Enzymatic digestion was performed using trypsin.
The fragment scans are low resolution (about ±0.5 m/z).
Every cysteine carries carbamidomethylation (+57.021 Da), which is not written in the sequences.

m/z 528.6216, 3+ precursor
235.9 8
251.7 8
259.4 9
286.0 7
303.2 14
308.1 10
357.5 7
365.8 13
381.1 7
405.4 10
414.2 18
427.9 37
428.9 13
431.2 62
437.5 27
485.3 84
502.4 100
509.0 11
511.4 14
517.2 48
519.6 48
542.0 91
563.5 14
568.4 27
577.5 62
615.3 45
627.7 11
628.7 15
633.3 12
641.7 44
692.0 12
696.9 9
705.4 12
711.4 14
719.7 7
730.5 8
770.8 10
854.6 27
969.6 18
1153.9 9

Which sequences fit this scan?
LRQLAEE[Methyl]DLAQQR 0.85

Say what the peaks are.
y_4++ 251.7
y_2-NH3+ 286.0
y_2+ 303.2
y_5++ 308.1
y_6-NH3++ 357.5
y_6++ 365.8
b_3-NH3+ 381.1
y_3-NH3+ 414.2
b_7++ 427.9
y_3+ 431.2
y_7++ 437.5
b_8++ 485.3
y_4+ 502.4
b_4+ 511.4
b_9++ 542.0
b_10-H2O++ 568.4
b_10++ 577.5
y_5+ 615.3
b_11++ 641.7
b_12++ 705.4
b_6+ 711.4
y_6+ 730.5
b_7+ 854.6
b_8+ 969.6
b_10+ 1153.9